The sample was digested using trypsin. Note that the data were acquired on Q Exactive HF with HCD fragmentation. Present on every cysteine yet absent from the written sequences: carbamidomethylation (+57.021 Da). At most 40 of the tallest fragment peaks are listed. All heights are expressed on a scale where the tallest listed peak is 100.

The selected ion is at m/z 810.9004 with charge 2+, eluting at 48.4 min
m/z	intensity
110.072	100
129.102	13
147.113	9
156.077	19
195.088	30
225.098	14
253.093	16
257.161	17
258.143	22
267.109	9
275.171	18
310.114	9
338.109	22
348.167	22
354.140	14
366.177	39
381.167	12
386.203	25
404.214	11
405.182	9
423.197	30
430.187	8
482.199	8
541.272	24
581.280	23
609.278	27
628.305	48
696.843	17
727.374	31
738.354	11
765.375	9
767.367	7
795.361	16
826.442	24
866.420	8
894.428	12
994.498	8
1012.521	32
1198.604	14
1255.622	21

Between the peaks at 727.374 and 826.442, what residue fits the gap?
That is a gap of 99.068, so it matches valine (V) (residue mass 99.068).

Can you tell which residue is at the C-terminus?
Residue: lysine (K).

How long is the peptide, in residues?
13 residues long.

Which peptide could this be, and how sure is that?
LDHGWWVVSHEQK
Confidence: 0.99
Competing matches: none

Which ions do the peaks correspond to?
immonium H at 110.072, y1-H2O at 129.102, y1 at 147.113, internal HG at 195.088, internal SH at 225.098, internal DH at 253.093, y2-H2O at 257.161, y2-NH3 at 258.143, internal HE at 267.109, y2 at 275.171, internal DHG at 310.114, b3-H2O at 348.167, internal SHE at 354.140, b3 at 366.177, internal HGW at 381.167, y3-H2O at 386.203, y3 at 404.214, b4 at 423.197, internal GWW at 430.187, internal SHEQ at 482.199, y4 at 541.272, a5 at 581.280, b5 at 609.278, y5 at 628.305, y11++ at 696.843, y6 at 727.374, a6 at 767.367, b6 at 795.361, y7 at 826.442, b7 at 894.428, y8 at 1012.521, y9 at 1198.604, y10 at 1255.622

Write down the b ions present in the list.
b3, b4, b5, b6 and b7.

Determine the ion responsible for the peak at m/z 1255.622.
The peak at m/z 1255.622 comes from y10, that is, the last 10 residues (GWWVVSHEQK), charge 1+.

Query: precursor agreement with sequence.
The calculated m/z equals 810.8995; accordingly, the error equals +1.1 ppm.

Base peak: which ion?
For m/z 110.072, the assignment is immonium H: the immonium ion of histidine.